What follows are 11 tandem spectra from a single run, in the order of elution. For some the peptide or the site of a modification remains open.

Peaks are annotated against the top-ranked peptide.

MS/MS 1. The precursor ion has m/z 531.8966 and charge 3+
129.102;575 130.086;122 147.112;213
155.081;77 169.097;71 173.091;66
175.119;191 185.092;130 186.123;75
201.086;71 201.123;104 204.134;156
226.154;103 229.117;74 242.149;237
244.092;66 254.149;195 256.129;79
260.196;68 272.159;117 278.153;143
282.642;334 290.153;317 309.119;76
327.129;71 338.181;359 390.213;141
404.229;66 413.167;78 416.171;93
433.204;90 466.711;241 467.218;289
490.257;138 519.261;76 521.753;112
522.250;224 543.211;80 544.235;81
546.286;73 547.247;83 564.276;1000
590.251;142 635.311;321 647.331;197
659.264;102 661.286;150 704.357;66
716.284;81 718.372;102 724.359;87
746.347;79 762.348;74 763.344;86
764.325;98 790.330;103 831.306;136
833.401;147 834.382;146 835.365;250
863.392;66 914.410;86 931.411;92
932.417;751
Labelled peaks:
| m/z | ion |
|---|---|
| 175.119 | y1 +R |
| 338.181 | y2 +Y |
| 467.218 | y3 +E |
| 564.276 | y4 +P |
| 282.642 | y4 2+ |
| 635.311 | y5 +A |
| 416.171 | b4 |
| 544.235 | b5 +Q |
| 659.264 | b6 +D |
| 716.284 | b7 +G |
| 831.306 | b8 +D |
| 547.247 | y4-NH3 |
| 746.347 | y6-NH3 |
Interpretation: N(deam)GKDQDGDQAPEYR (95%)
Mass error: -1.5 ppm; Protein match: Myelin-oligodendrocyte glycoprotein (MOG, Q16653); Residues whose order the peaks leave open: N1-D4

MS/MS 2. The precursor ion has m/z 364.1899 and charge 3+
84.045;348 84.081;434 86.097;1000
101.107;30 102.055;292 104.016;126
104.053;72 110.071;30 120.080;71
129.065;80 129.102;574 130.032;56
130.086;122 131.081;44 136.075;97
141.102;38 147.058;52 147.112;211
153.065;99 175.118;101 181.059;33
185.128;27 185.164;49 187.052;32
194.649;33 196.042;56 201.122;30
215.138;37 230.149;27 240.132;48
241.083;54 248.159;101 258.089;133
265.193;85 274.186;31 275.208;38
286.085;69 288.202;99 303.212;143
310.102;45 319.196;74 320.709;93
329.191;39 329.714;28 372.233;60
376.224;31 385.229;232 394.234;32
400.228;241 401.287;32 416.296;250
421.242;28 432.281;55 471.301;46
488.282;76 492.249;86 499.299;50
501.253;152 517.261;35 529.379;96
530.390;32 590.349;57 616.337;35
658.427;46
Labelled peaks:
| m/z | ion |
|---|---|
| 147.112 | y1 +K |
| 303.212 | y2 +R |
| 416.296 | y3 +I |
| 529.379 | y4 +I |
| 265.193 | y4 2+ |
| 658.427 | y5 +E |
| 329.714 | y5 2+ |
| 394.234 | y6 2+ +E |
| 129.102 | y1-H2O |
| 130.086 | y1-NH3 |
| 320.709 | y5-H2O 2+ |
| 385.229 | y6-H2O 2+ |
| 286.085 | b2-H2O |
| 102.055 | a1 |
| 84.045 | imm. E-H2O |
| 84.081 | imm. K-NH3 |
| 86.097 | imm. L/I |
| 101.107 | imm. K |
Interpretation: EC(pam)EEIIRK (75%)

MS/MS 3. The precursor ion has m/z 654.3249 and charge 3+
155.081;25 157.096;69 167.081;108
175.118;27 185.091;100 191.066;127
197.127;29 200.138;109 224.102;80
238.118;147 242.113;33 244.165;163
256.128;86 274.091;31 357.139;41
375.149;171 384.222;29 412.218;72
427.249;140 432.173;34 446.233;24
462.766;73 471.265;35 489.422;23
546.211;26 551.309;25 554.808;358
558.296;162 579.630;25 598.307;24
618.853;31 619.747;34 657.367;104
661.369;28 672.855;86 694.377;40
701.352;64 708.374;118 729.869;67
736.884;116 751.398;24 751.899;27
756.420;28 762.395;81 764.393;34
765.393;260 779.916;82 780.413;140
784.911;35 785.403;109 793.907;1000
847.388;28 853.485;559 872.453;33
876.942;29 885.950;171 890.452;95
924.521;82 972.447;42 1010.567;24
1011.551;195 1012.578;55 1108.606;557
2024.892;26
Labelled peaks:
| m/z | ion |
|---|---|
| 191.066 | y2 +GD |
| 375.149 | y4 +PS |
| 432.173 | y5 +G |
| 546.211 | y7 +GG |
| 972.447 | y12 |
| 762.395 | b10 |
| 890.452 | b12 +AG |
| 672.855 | b17 2+ |
| 708.374 | b18 2+ +A |
| 736.884 | b19 2+ +G |
| 765.393 | b20 2+ +G |
| 793.907 | b21 2+ +G |
| 885.950 | b23 2+ +PS |
| 357.139 | y4-H2O |
| 784.911 | b21-H2O 2+ |
| 785.403 | b21-NH3 2+ |
| 876.942 | b23-H2O 2+ |
| 224.102 | internal GPS-H2O |
| 242.113 | internal GPS |
Interpretation: KGPGPGGPGGAGVAR(me)GGAGGGPSGD (35%)

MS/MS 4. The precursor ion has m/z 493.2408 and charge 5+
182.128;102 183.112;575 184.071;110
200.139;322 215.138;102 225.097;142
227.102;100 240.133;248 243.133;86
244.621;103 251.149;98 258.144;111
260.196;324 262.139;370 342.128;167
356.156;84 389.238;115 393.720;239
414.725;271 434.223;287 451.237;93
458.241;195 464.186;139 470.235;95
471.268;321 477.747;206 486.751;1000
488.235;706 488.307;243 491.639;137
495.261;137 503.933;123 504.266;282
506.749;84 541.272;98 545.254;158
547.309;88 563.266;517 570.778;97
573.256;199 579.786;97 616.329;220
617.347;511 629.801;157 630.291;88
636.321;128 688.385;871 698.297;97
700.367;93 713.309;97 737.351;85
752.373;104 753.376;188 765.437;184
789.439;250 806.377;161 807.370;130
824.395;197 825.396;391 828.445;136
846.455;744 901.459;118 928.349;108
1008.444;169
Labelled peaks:
| m/z | ion |
|---|---|
| 434.223 | y4 |
| 563.266 | y5 +E |
| 1008.444 | y10 |
| 573.256 | y11 2+ +H |
| 629.801 | y12 2+ +I |
| 258.144 | y2-H2O |
| 545.254 | y5-H2O |
Interpretation: GDFCIQVGRNIIHGSDSVESAEK isolated at M+1 (80%); or GDFCIQVGRN(deam)IIHGSDSVESAEK (5%)
Protein match: Nucleoside diphosphate kinase A (NME1, P15531)

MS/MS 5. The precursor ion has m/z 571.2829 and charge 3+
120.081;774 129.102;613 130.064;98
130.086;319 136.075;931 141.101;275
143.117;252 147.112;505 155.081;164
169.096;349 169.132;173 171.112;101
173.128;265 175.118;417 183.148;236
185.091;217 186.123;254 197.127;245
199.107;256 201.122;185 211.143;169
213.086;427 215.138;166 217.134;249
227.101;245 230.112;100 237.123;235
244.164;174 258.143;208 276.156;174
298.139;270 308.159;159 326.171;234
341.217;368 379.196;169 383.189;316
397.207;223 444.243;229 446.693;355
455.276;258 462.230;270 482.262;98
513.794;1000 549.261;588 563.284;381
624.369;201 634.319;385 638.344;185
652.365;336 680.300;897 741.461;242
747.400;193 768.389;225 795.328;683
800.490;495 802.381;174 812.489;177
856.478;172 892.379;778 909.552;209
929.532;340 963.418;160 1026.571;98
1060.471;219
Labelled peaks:
| m/z | ion |
|---|---|
| 175.118 | y1 +R |
| 462.230 | y4 +TGE |
| 549.261 | y5 +S |
| 680.300 | y6 +M |
| 795.328 | y7 +D |
| 892.379 | y8 +P |
| 446.693 | y8 2+ |
| 963.418 | y9 +A |
| 1060.471 | y10 +P |
| 171.112 | b2 +IG |
| 652.365 | b7 |
| 143.117 | a2 |
| 624.369 | a7 |
| 383.189 | internal PGID |
| 482.262 | internal PGIDV |
Interpretation: IGPGIDVPAPDMSTGER (99%)
Mass error: +1.3 ppm; Protein match: Glutamate dehydrogenase 1, mitochondrial (GLUD1, P00367); Residues whose order the peaks leave open: I1-G2, P3-V7, T14-E16

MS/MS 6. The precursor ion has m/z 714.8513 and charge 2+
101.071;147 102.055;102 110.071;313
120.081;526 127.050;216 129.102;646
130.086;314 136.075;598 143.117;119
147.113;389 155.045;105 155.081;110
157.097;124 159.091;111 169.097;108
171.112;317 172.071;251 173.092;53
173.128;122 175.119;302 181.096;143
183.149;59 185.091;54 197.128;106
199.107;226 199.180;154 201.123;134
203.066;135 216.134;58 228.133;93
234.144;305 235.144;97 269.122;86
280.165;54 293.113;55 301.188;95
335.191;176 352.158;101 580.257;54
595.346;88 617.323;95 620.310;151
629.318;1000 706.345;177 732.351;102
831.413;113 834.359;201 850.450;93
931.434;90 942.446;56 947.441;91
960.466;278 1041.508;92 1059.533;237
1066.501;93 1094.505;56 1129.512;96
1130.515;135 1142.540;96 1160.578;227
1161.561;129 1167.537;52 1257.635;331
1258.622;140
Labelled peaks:
| m/z | ion |
|---|---|
| 147.113 | y1 +K |
| 234.144 | y2 +S |
| 335.191 | y3 +T |
| 595.346 | y5 +LF |
| 732.351 | y6 +D(na) |
| 831.413 | y7 +V |
| 960.466 | y8 +E |
| 1059.533 | y9 +V |
| 1160.578 | y10 +T |
| 1257.635 | y11 +P |
| 629.318 | y11 2+ |
| 172.071 | b2 +GN |
| 269.122 | b3 +P |
| 834.359 | b8 |
| 947.441 | b9 +L |
| 1094.505 | b10 +F |
| 129.102 | y1-H2O |
| 130.086 | y1-NH3 |
| 216.134 | y2-H2O |
| 942.446 | y8-H2O |
| 1041.508 | y9-H2O |
| 620.310 | y11-H2O 2+ |
| 155.045 | b2-NH3 |
| 352.158 | b4-H2O |
| 706.345 | precursor-NH3 2+ |
| 171.112 | internal PT-CO |
| 173.128 | internal TV-CO |
| 181.096 | internal PT-H2O |
| 199.107 | internal PT |
| 201.123 | internal TV |
| 102.055 | imm. E |
| 120.081 | imm. F |
Interpretation: GNPTVEVDLFTSK, carrying a sodium ion in place of a proton (+21.982 Da) at an undetermined site (90%)
Protein match: Alpha-enolase (ENO1, P06733)

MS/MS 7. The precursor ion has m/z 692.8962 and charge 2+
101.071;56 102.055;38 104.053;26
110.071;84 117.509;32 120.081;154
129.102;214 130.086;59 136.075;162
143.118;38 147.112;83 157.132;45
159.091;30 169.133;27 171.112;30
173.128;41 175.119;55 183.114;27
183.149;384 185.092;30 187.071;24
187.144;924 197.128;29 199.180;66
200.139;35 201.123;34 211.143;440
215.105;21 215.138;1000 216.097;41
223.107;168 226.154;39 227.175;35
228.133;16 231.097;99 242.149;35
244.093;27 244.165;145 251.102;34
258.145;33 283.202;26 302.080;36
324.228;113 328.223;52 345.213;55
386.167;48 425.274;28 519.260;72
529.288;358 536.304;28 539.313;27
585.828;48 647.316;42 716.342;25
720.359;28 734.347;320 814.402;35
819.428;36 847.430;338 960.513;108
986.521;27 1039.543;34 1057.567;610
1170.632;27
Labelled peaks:
| m/z | ion |
|---|---|
| 147.112 | y1 +K |
| 244.165 | y2 +P |
| 345.213 | y3 +T |
| 519.260 | y4 +C(pam) |
| 647.316 | y5 +Q |
| 734.347 | y6 +S |
| 847.430 | y7 +I |
| 960.513 | y8 +L |
| 1057.567 | y9 +P |
| 529.288 | y9 2+ |
| 585.828 | y10 2+ +I |
| 215.138 | b2 +TI |
| 328.223 | b3 +I |
| 425.274 | b4 +P |
| 129.102 | y1-H2O |
| 130.086 | y1-NH3 |
| 226.154 | y2-H2O |
| 716.342 | y6-H2O |
| 197.128 | b2-H2O |
| 187.144 | a2 |
| 173.128 | internal IS-CO |
| 183.114 | internal IS-H2O |
| 183.149 | internal IP-CO |
| 199.180 | internal II-CO |
| 201.123 | internal IS |
| 211.143 | internal IP |
| 216.097 | internal SQ |
| 227.175 | internal II |
| 324.228 | internal IIP |
| 539.313 | internal PLISQ |
| 101.071 | imm. Q |
Interpretation: TIIPLISQC(pam)TPK (90%)
Mass error: -1.2 ppm; Protein match: Malate dehydrogenase, mitochondrial (MDH2, P40926); Residues whose order the peaks leave open: T1-I2

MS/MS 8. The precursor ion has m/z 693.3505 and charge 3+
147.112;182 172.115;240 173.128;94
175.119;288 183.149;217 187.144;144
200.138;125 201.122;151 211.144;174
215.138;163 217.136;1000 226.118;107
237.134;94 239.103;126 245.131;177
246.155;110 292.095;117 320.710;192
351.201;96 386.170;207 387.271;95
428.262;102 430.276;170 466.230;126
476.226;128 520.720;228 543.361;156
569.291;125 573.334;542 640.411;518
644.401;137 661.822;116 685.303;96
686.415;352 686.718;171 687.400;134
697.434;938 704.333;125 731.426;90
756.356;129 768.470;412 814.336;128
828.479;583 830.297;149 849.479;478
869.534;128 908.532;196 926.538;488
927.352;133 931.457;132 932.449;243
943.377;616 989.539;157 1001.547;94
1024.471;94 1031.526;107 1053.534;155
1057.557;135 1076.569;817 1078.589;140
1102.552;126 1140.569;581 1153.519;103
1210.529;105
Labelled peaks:
| m/z | ion |
|---|---|
| 175.119 | y1 +R |
| 387.271 | y3 +IV |
| 573.334 | y5 +GE |
| 686.415 | y6 +L |
| 849.479 | y7 +Y |
| 1053.534 | y9 +GM(ox) |
| 1140.569 | y10 +S |
| 989.539 | y9-CH4SO |
| 1076.569 | y10-CH4SO |
| 1210.529 | b10-H2O |
Interpretation: QRYEKMTSGM(ox)YLGEIVR isolated at M+1 (90%)
Protein match: Hexokinase HKDC1 (HKDC1, Q2TB90); Residues whose order the peaks leave open: Q1-T7, G9-M10, G13-E14, I15-V16

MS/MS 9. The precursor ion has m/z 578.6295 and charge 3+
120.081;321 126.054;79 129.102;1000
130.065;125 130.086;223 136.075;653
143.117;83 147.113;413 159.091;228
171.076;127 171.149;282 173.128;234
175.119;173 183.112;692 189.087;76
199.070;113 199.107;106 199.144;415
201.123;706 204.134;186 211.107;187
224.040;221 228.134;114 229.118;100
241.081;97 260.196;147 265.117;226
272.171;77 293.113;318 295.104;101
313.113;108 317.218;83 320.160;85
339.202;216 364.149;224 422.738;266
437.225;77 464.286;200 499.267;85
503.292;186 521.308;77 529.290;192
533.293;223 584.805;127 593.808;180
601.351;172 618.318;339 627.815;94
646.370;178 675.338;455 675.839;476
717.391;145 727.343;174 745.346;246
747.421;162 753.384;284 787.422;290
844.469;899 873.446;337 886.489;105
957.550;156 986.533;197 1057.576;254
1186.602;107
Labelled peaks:
| m/z | ion |
|---|---|
| 147.113 | y1 +K |
| 260.196 | y2 +L |
| 745.346 | y6 |
| 873.446 | y7 +K |
| 437.225 | y7 2+ |
| 986.533 | y8 +L |
| 529.290 | y9 2+ +A |
| 1186.602 | y10 +E |
| 593.808 | y10 2+ |
| 675.338 | y11 2+ +Y |
| 753.384 | y13 2+ +GV |
| 229.118 | b2 +EV |
| 129.102 | y1-H2O |
| 130.086 | y1-NH3 |
| 727.343 | y6-H2O |
| 584.805 | y10-H2O 2+ |
| 211.107 | b2-H2O |
| 201.123 | a2 |
| 320.160 | internal GVY |
| 339.202 | internal LKD(-h2o) |
| 364.149 | internal YEA |
| 136.075 | imm. Y |
| 159.091 | imm. W |
| 675.839 | y11 2+ isotope |
Interpretation: EVGVYEALKD(-h2o)DSWLK (35%); or EVGVYEALKDD(-h2o)SWLK (35%); or EVGVYEALKDDS(-h2o)WLK (15%)
Protein match: Malate dehydrogenase, cytoplasmic (MDH1, P40925)

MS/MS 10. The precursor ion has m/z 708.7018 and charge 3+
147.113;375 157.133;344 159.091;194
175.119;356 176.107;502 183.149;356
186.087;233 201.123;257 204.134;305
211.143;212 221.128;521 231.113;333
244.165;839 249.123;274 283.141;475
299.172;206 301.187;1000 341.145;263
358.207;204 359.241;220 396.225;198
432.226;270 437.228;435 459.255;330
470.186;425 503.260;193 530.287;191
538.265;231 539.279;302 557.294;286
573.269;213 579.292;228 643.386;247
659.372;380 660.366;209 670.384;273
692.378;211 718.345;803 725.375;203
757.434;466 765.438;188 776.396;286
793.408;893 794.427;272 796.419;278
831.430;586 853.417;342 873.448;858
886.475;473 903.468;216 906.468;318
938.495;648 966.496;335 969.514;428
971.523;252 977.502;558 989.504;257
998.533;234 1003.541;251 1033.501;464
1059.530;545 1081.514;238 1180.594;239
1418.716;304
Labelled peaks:
| m/z | ion |
|---|---|
| 147.113 | y1 +K |
| 244.165 | y2 +P |
| 358.207 | y3 +N |
| 459.255 | y4 +T |
| 659.372 | y6 +TV |
| 1081.514 | y10 |
| 1180.594 | y11 +V |
| 796.419 | y15 2+ |
| 938.495 | y18 2+ +ANV |
| 249.123 | b2 +FT |
| 831.430 | b8 |
| 231.113 | b2-H2O |
| 573.269 | b6-NH3 |
| 221.128 | a2 |
| 299.172 | internal GIQ |
Interpretation: FTANVGIQIVGDDLTVTNPK with a sodium ion in place of a proton (+21.982 Da); the site is not settled (90%)
Protein match: Gamma-enolase (ENO2, P09104)

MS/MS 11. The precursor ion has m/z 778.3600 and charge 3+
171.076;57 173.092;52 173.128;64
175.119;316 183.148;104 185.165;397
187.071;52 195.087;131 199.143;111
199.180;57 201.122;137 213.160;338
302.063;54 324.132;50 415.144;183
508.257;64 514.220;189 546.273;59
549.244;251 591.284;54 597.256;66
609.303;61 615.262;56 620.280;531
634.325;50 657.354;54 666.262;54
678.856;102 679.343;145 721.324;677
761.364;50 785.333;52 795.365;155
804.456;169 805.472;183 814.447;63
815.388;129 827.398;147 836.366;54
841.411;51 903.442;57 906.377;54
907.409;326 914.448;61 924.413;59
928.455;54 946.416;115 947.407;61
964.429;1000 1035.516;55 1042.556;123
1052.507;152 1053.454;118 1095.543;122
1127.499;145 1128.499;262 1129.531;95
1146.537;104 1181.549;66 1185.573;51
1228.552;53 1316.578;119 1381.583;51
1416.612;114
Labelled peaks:
| m/z | ion |
|---|---|
| 175.119 | y1 +R |
| 549.244 | y4 +NME |
| 620.280 | y5 +A |
| 721.324 | y6 +T |
| 907.409 | y7 +W |
| 964.429 | y8 +G |
| 1127.499 | y9 +Y |
| 1228.552 | y10 +T |
| 1416.612 | y12 +TS |
| 213.160 | b2 +LV |
| 946.416 | y8-H2O |
| 947.407 | y8-NH3 |
| 185.165 | a2 |
| 173.092 | internal TA |
| 173.128 | internal VT-CO |
| 201.122 | internal VT |
| 1128.499 | y9 isotope |
Interpretation: LVTSPCCIVTSTYGWTANMER isolated at M+1 (99%)
Protein match: Heat shock protein HSP 90-alpha (HSP90AA1, P07900); Residues whose order the peaks leave open: L1-V2, T3-V9, T10-S11, N18-E20

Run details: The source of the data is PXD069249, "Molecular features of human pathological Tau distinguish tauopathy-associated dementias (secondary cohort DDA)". The material is from Homo sapiens. Brain homogenised, sarkosyl-insoluble fraction isolated, FASP digestion with trypsin, C18 desalting; nanoLC (120 min gradient, C18) on Q Exactive, label-free DDA with HCD. The sample: material: brain tissue, Brodmann area 39; extract: sarkosyl-insoluble fraction; clinical group: progressive supranuclear palsy. Digestion protease: trypsin. Instrument used: Q Exactive HF. Fragmentation used: HCD.